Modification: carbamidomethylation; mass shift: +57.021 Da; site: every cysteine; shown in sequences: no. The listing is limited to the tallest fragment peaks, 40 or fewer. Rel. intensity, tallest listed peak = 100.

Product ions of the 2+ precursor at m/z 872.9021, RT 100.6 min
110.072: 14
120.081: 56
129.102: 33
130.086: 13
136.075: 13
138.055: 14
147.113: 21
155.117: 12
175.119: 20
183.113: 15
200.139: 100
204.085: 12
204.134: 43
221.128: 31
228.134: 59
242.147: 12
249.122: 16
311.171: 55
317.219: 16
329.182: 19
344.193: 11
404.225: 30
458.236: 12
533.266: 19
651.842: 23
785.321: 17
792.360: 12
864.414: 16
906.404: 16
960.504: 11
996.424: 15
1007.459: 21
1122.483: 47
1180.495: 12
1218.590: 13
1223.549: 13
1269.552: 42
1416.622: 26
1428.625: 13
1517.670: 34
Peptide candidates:
1. NITFFS(+27.99)TNCVEGTAR, probability 90%
Molecular formula: C74H113N21O26S
Calculated monoisotopic mass: 1743.7886 Da
Intensity explained: 63%
Neutral mass: 1743.790 Da
Residues whose order the peaks leave open: N1-I2, C9-V10, G12-A14
Fragment ions:
110.072: 14 = n/a
120.081: 56 = F immonium
129.102: 33 = n/a
130.086: 13 = n/a
136.075: 13 = n/a
138.055: 14 = n/a
147.113: 21 = n/a
155.117: 12 = n/a
175.119: 20 = y1+
183.113: 15 = n/a
200.139: 100 = a2+
204.085: 12 = n/a
204.134: 43 = n/a
221.128: 31 = int TF-CO
228.134: 59 = b2+
242.147: 12 = n/a
249.122: 16 = int TF
311.171: 55 = b3-H2O+
317.219: 16 = n/a
329.182: 19 = b3+
344.193: 11 = n/a
404.225: 30 = y4+
458.236: 12 = b4-H2O+
533.266: 19 = y5+
651.842: 23 = n/a
785.321: 17 = n/a
792.360: 12 = y7+
864.414: 16 = n/a
906.404: 16 = y8+
960.504: 11 = n/a
996.424: 15 = n/a
1007.459: 21 = y9+
1122.483: 47 = y10+
1180.495: 12 = n/a
1218.590: 13 = n/a
1223.549: 13 = n/a
1269.552: 42 = y11+
1416.622: 26 = y12+
1428.625: 13 = n/a
1517.670: 34 = y13+

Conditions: The sample comes from Mus musculus. Sample conditions: genotype: wild type; material: forebrain; extract: integral membrane fraction (carbonate-extracted); time: adult. Enzymatic digestion was performed using trypsin.